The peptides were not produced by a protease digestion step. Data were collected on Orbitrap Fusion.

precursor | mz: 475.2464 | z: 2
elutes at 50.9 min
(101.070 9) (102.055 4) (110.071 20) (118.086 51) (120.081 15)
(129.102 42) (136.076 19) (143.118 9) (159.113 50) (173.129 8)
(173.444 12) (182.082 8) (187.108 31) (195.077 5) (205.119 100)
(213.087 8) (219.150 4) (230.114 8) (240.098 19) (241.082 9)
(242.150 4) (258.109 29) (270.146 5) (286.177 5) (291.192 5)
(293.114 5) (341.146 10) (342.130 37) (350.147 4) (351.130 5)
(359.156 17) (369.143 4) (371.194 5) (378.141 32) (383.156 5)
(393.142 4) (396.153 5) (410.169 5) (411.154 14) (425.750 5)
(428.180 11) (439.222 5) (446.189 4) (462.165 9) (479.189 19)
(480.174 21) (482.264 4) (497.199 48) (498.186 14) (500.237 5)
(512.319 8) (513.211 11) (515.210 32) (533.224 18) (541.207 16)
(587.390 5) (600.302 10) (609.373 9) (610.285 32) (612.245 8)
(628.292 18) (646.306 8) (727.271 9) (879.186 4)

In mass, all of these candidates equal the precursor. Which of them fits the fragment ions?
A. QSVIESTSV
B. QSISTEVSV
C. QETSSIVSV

The answer is C.

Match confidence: confident, 99%
Ion assignments: y1+ = 118.086, y2+ = 205.119, b2+ = 258.109, b3+ = 359.156, b4+ = 446.189, b5+ = 533.224, b6+ = 646.306, y2-H2O+ = 187.108, y3-H2O+ = 286.177, b2-H2O+ = 240.098, b2-NH3+ = 241.082, b3-H2O+ = 341.146, b3-NH3+ = 342.130, b4-H2O+ = 428.180, b5-H2O+ = 515.210, b6-H2O+ = 628.292, a1+ = 101.070, a2+ = 230.114, E immonium = 102.055